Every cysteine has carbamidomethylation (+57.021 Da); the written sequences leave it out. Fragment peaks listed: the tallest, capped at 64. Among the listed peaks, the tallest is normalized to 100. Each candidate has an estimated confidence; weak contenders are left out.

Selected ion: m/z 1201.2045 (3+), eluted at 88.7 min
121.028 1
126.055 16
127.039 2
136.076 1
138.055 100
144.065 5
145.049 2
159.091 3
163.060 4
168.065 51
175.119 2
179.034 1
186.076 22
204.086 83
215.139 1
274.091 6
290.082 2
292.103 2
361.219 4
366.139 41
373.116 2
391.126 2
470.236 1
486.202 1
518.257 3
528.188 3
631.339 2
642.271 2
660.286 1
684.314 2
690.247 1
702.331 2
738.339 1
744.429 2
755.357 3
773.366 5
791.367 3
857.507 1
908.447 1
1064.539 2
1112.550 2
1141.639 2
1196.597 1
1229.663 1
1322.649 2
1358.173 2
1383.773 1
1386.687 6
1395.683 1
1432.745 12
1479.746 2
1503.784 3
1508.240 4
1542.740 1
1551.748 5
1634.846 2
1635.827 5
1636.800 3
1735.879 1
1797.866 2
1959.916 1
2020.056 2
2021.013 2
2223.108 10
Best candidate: unknown

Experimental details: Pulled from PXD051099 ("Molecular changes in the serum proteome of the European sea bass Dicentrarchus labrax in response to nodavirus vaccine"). Sample organism: Dicentrarchus labrax. Sample details: material: blood serum. Protease: trypsin. Instrument used: Orbitrap Exploris 480.